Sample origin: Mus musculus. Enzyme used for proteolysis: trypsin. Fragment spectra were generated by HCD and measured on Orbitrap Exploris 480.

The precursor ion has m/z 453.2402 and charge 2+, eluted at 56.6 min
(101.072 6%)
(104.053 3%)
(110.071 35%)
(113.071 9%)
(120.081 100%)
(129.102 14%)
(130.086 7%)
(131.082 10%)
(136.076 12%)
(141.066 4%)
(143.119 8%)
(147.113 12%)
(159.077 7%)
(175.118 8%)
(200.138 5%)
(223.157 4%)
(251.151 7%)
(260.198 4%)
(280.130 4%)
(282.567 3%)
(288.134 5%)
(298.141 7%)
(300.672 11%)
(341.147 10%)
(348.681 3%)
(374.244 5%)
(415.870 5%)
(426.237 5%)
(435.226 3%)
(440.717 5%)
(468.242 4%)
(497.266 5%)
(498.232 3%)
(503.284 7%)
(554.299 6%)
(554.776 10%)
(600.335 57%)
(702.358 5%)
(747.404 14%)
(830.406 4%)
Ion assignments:
imm. F	120.08
y1-18	129.10
y1-17	130.09
a2	131.08
b2-18	141.07
y1	147.11
b2	159.08
y2	260.20
b3-18	288.13
y5^2	300.67
internal PEN	341.15
y3	374.24
y4	503.28
y5	600.34
y6	747.40
Peptide call: GTFPENLK
Probability correct: 0.99
Formula: C41H64N10O13
Calculated monoisotopic mass: 904.4654 Da
Precursor mass error: +0.5 ppm
Explained intensity: 61%
Bond coverage: 6 of 7
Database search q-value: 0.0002
Taxon: Mus musculus
Measured neutral mass: 904.466 Da
Order taken from the database: G1-T2